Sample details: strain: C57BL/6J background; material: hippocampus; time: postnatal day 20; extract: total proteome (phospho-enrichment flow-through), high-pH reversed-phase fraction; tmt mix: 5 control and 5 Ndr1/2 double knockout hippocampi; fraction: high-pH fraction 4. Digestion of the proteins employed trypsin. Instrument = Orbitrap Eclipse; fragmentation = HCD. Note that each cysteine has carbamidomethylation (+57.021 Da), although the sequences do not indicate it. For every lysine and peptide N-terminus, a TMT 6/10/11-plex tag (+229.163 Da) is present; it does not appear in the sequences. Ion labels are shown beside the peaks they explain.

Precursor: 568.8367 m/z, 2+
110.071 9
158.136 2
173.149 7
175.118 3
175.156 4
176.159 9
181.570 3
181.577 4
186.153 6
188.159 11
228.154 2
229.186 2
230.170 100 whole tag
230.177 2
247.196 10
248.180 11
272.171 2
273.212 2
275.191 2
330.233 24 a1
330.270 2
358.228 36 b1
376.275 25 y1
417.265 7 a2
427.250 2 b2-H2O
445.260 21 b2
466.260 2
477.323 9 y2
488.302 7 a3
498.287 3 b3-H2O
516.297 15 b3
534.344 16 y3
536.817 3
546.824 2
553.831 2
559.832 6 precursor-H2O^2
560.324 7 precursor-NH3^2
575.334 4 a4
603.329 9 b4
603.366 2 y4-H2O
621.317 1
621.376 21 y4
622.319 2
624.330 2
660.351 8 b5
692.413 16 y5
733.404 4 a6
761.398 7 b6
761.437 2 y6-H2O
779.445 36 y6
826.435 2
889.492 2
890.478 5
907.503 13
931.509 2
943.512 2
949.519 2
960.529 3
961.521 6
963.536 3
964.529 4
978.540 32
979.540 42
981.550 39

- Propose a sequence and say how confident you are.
  - QSASGTK (0.99)

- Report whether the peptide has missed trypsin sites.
  No missed sites.

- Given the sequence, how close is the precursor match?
  The computed m/z is 568.8374; the error is therefore -1.3 ppm.

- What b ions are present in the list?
  b1, b2, b3, b4, b5 and b6.

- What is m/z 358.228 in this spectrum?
  m/z 358.228: b1, the first residue (Q), charge 1+.